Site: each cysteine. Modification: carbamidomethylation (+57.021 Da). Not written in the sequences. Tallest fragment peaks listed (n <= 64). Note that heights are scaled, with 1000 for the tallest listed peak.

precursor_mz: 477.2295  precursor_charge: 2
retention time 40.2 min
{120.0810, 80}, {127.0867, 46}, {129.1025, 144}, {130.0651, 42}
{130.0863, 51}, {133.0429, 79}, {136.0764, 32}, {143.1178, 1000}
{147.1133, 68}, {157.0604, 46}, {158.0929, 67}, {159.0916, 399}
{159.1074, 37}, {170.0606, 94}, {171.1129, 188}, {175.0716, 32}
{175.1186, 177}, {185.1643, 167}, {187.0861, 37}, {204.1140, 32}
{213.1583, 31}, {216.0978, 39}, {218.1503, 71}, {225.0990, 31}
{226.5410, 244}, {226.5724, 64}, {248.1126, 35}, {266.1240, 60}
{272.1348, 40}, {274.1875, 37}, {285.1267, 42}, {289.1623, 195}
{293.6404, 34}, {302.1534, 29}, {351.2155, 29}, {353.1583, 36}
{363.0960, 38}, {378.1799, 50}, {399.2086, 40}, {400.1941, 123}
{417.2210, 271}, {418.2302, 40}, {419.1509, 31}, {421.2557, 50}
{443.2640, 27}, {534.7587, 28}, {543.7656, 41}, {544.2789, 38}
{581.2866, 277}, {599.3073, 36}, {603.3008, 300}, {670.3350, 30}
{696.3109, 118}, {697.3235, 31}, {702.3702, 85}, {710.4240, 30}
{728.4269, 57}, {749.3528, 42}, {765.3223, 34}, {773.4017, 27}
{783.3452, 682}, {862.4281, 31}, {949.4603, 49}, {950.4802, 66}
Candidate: GISDCFVR
Confidence in the match: confident, 99%
Theoretical neutral mass: 952.4437 Da | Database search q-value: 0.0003
Assignments: a_2+ 143.1178 | y_6+ 783.3452 | y_4+ 581.2866 | b_2+ 171.1129 | y_1+ 175.1186 | y_5+ 696.3109 | F immonium 120.0810 | C(cam) immonium 133.0429 | y_1-NH3+ 158.0929 | y_3+ 421.2557 | internal SDC 363.0960 | y_2+ 274.1875
Probably mixed in: TNKVTLAVWQGGR, 3+, precursor 477.27. Ions: b_2+ 216.0978 | y_3+ 289.1623 | y_4+ 417.2210 | b_4+ 443.2640 | y_5+ 603.3008 | y_6+ 702.3702 | b_7+ 728.4269 | y_7+ 773.4017

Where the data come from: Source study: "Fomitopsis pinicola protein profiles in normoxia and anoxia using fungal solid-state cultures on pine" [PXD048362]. Sample source (organism): Fomitopsis pinicola. Proteolytic enzyme: trypsin. Analysis was carried out on Orbitrap Exploris 480.